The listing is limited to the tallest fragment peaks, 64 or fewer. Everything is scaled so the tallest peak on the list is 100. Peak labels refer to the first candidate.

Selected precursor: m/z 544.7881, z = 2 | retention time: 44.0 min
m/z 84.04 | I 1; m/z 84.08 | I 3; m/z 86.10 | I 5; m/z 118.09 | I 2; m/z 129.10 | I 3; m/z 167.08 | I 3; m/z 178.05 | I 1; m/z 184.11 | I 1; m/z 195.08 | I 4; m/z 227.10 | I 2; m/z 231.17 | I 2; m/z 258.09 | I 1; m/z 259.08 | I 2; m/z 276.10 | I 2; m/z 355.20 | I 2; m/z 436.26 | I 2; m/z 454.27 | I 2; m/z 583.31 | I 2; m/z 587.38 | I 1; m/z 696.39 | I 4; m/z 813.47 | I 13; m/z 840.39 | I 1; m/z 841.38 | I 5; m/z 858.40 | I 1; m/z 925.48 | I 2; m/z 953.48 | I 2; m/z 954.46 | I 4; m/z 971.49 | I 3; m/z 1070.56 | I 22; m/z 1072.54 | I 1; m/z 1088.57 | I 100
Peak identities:
y1+ +V: 118.09
y2+ +L: 231.17
y5+ +KVE: 587.38
y7+ +PE: 813.47
b2+ +QM[+15.9949]: 276.10
b7+: 858.40
b8+ +L: 971.49
b2-H2O+: 258.09
b2-NH3+: 259.08
b7-H2O+: 840.39
b7-NH3+: 841.38
b8-H2O+: 953.48
b8-NH3+: 954.46
p+: 1088.57
int(PEK): 355.20
int(PEKV): 454.27
int(PEKVE): 583.31
int(PEKVEL): 696.39
E-H2O immonium: 84.04
K-NH3 immonium: 84.08
L/I immonium: 86.10
Candidate peptides:
1) QM[+15.9949]PEKVELV, 99%
Mods: oxidation on M2
Chemical formula: C47H81N11O16S
Calculated monoisotopic mass: 1087.5583 Da
Mass error: +3.0 ppm
Matched intensity: 79%
Residues whose order the peaks leave open: Q1-M2, P3-E4, K5-E7

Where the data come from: The biological source of the sample is Homo sapiens. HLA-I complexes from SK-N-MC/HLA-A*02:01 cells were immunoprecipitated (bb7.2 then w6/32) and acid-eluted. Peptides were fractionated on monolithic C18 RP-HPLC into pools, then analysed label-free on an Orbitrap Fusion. Sample conditions: run type: fraction series; strain: SK-N-MC expressing HLA-A*02:01; material: cells; health: Ewing sarcoma; treatment: untreated; extract: HLA class I peptides (bb7.2 immunoprecipitation); fraction: 9. Was there a digestion step? No, the peptides were measured without protease treatment. The peptides were measured on Orbitrap Fusion.